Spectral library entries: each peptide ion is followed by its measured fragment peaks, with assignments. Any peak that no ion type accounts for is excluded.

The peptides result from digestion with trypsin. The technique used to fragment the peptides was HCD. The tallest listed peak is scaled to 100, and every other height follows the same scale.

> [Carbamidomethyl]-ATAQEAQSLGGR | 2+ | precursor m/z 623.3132
86.096 <20> "imm. L/I"
101.071 <100> "a1"
129.065 <7> "b1"
155.081 <6> "int. TA-H2O"
158.092 <28> "y1-NH3"
173.091 <7> "int. TA"
175.118 <23> "y1"
198.087 <18> "int. QS-H2O"
200.102 <13> "int. AQ"
202.118 <9> "a2"
212.102 <61> "b2-H2O"
216.097 <14> "int. QS"
230.113 <20> "b2"
240.096 <9> "int. QE-H2O"
258.107 <6> "int. QE"
283.139 <26> "b3-H2O"
289.161 <21> "y3"
301.149 <6> "b3"
329.143 <6> "int. AQE"
402.244 <7> "y4"
464.234 <7> "y9-H2O^2"
489.277 <23> "y5"
600.308 <7> "y6-NH3"
617.336 <13> "y6"
688.373 <35> "y7"
817.417 <24> "y8"
928.443 <8> "y9-NH3"
945.477 <11> "y9"
1016.503 <14> "y10"
Certainty: 0.85